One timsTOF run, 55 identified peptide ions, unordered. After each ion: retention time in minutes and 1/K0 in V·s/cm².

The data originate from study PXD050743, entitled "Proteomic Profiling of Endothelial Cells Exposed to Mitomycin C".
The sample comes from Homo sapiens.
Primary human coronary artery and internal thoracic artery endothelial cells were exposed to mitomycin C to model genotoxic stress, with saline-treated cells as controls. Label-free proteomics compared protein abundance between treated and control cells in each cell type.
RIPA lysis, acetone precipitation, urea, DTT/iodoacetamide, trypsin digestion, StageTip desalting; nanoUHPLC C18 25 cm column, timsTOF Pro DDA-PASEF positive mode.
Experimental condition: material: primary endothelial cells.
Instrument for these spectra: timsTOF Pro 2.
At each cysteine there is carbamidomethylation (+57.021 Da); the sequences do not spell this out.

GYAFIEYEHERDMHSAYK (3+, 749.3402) RT 21.6 min; 1/K0 = 0.944
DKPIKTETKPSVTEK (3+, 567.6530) RT 7.0 min; 1/K0 = 0.878
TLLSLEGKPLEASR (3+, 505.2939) RT 31.0 min; 1/K0 = 0.832
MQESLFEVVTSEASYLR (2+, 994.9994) RT 60.6 min; 1/K0 = 1.152
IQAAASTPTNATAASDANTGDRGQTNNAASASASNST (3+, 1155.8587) RT 13.0 min; 1/K0 = 1.171
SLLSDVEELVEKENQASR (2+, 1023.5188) RT 58.9 min; 1/K0 = 1.209
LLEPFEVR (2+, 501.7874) RT 36.8 min; 1/K0 = 0.841
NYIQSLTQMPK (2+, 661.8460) RT 35.0 min; 1/K0 = 1.008
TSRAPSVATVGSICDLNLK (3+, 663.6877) RT 35.7 min; 1/K0 = 1.003
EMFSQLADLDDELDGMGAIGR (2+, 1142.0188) RT 59.7 min; 1/K0 = 1.246
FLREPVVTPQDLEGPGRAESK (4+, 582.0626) RT 30.2 min; 1/K0 = 0.879
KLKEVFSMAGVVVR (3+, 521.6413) RT 34.0 min; 1/K0 = 0.834
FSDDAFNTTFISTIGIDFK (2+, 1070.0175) RT 61.0 min; 1/K0 = 1.243
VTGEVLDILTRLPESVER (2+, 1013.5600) RT 57.6 min; 1/K0 = 1.293
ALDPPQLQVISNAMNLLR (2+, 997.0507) RT 62.5 min; 1/K0 = 1.186
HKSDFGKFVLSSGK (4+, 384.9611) RT 17.2 min; 1/K0 = 0.748
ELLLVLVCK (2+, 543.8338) RT 51.3 min; 1/K0 = 0.869
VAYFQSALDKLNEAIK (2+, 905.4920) RT 51.5 min; 1/K0 = 1.180
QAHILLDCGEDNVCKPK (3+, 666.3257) RT 17.5 min; 1/K0 = 0.932
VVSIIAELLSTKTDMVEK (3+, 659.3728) RT 59.4 min; 1/K0 = 0.918
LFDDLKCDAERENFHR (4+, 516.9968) RT 24.3 min; 1/K0 = 0.772
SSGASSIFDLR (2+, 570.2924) RT 35.3 min; 1/K0 = 0.875
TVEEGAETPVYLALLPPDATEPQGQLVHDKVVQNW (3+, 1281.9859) RT 58.2 min; 1/K0 = 1.211
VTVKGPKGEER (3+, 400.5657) RT 6.1 min; 1/K0 = 0.764
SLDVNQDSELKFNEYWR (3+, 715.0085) RT 40.8 min; 1/K0 = 0.924
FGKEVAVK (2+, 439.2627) RT 8.9 min; 1/K0 = 0.811
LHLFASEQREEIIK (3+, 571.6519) RT 26.5 min; 1/K0 = 0.867
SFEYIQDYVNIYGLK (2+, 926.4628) RT 55.4 min; 1/K0 = 1.186
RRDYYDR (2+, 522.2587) RT 5.7 min; 1/K0 = 0.852
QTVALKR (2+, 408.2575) RT 7.2 min; 1/K0 = 0.771
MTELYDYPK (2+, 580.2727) RT 22.4 min; 1/K0 = 0.907
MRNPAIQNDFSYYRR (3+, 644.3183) RT 21.3 min; 1/K0 = 0.884
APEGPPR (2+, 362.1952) RT 7.8 min; 1/K0 = 0.689
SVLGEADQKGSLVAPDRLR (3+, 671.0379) RT 25.6 min; 1/K0 = 0.959
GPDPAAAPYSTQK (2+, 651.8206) RT 11.2 min; 1/K0 = 0.967
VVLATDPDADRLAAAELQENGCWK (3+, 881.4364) RT 42.3 min; 1/K0 = 1.109
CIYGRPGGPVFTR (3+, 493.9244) RT 21.2 min; 1/K0 = 0.820
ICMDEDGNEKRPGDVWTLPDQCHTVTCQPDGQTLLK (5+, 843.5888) RT 37.8 min; 1/K0 = 1.042
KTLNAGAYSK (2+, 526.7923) RT 7.1 min; 1/K0 = 0.888
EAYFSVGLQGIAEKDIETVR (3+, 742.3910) RT 49.6 min; 1/K0 = 0.988
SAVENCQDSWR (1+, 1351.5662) RT 11.6 min; 1/K0 = 1.536
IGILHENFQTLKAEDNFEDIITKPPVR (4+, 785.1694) RT 50.2 min; 1/K0 = 1.017
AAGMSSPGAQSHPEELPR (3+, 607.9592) RT 13.8 min; 1/K0 = 0.905
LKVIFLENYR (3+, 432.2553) RT 39.1 min; 1/K0 = 0.781
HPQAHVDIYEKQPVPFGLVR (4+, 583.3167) RT 33.7 min; 1/K0 = 0.894
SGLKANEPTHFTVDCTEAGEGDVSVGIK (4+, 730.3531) RT 29.3 min; 1/K0 = 1.008
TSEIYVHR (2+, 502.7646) RT 9.2 min; 1/K0 = 0.833
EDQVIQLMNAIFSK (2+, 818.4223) RT 61.9 min; 1/K0 = 1.068
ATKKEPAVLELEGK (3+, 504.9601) RT 16.4 min; 1/K0 = 0.786
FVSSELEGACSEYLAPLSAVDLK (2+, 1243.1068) RT 56.3 min; 1/K0 = 1.292
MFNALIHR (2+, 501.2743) RT 23.6 min; 1/K0 = 0.856
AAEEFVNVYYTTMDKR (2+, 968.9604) RT 36.4 min; 1/K0 = 1.195
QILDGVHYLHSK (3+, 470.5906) RT 21.2 min; 1/K0 = 0.807
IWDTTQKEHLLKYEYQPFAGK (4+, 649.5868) RT 32.9 min; 1/K0 = 0.942
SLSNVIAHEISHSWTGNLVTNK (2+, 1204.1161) RT 46.6 min; 1/K0 = 1.361